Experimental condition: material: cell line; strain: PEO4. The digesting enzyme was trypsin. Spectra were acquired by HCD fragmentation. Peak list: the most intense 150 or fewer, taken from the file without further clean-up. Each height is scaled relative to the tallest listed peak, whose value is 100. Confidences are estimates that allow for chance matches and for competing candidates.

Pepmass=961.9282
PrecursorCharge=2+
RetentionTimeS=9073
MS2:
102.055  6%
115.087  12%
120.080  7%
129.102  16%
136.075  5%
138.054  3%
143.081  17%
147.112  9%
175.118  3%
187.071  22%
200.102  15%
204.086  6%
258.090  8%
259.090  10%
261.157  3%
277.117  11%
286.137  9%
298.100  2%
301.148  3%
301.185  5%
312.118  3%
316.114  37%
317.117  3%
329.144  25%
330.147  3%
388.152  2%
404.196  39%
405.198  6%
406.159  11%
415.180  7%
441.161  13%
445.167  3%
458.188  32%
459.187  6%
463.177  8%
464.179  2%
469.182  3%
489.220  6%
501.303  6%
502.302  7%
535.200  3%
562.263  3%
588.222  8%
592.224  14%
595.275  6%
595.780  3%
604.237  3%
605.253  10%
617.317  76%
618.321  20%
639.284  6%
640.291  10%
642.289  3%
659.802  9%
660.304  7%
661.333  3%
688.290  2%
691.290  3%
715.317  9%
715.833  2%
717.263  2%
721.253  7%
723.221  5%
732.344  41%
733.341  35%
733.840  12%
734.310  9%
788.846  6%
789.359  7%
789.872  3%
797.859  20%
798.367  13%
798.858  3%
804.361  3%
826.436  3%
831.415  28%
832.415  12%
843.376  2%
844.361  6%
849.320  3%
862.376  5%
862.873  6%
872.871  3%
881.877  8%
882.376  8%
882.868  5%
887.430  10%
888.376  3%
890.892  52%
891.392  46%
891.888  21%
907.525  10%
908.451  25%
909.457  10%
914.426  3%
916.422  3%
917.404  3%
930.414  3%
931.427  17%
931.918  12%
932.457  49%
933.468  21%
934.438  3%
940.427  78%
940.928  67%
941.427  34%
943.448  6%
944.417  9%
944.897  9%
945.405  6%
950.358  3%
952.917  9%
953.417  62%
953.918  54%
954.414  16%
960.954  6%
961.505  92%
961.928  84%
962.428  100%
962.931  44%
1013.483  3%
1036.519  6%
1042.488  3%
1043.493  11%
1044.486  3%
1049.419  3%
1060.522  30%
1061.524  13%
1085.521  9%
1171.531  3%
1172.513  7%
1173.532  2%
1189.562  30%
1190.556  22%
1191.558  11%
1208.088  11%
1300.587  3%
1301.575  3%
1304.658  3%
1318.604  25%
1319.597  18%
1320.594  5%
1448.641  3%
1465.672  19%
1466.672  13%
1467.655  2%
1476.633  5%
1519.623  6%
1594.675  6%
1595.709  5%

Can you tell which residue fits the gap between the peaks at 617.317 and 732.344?
With a residue mass of 115.027, aspartate (D) matches the gap of 115.027.

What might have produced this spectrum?
(+43.01)-VGEEFEEQTVDGRPC(+57.02)K, very strong

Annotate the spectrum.
147.11 = y1 +K; 404.20 = y3 +PC(+57.02); 617.32 = y5 +GR; 732.34 = y6 +D; 831.42 = y7 +V; 932.46 = y8 +T; 1060.52 = y9 +Q; 1189.56 = y10 +E; 595.28 = y10++; 1318.60 = y11 +E; 659.80 = y11++; 1465.67 = y12 +F; 797.86 = y13++ +E; 862.38 = y14++ +E; 890.89 = y15++ +G; 143.08 = b1 +(+43.01)-V; 200.10 = b2 +G; 329.14 = b3 +E; 458.19 = b4 +E; 605.25 = b5 +F; 129.10 = y1-H2O; 715.32 = y6-NH3; 1043.49 = y9-NH3; 1300.59 = y11-H2O; 1448.64 = y12-NH3; 788.85 = y13-H2O++; 881.88 = y15-H2O++; 115.09 = a1; 301.15 = a3; 952.92 = p-H2O++; 953.42 = p-NH3++; 961.93 = p++; 187.07 = internal GE; 258.09 = internal PC(+57.02); 259.09 = internal EE; 277.12 = internal EF; 298.10 = internal GEE-H2O; 316.11 = internal GEE; 388.15 = internal EEF-H2O; 406.16 = internal EEF; 463.18 = internal GEEF; 535.20 = internal EEFE; 102.06 = imm E; 120.08 = imm F; 317.12 = internal GEE isotope; 330.15 = b3 isotope; 405.20 = y3 isotope; 459.19 = b4 isotope; 464.18 = internal GEEF isotope; 595.78 = y10++ isotope; 618.32 = y5 isotope; 660.30 = y11++ isotope; 733.34 = y6 isotope; 798.37 = y13++ isotope; 832.42 = y7 isotope; 862.87 = y14++ isotope; 882.38 = y15-H2O++ isotope; 891.39 = y15++ isotope; 891.89 = y15++ 2nd isotope; 933.47 = y8 isotope; 953.92 = p-NH3++ isotope; 954.41 = p-NH3++ 2nd isotope; 962.43 = p++ isotope; 962.93 = p++ 2nd isotope; 1061.52 = y9 isotope; 1190.56 = y10 isotope; 1191.56 = y10 2nd isotope; 1319.60 = y11 isotope; 1320.59 = y11 2nd isotope; 1466.67 = y12 isotope

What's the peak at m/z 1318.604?
The annotation at m/z 1318.604 is y11, which stands for the last 11 residues (EEQTVDGRPCK), charge 1+.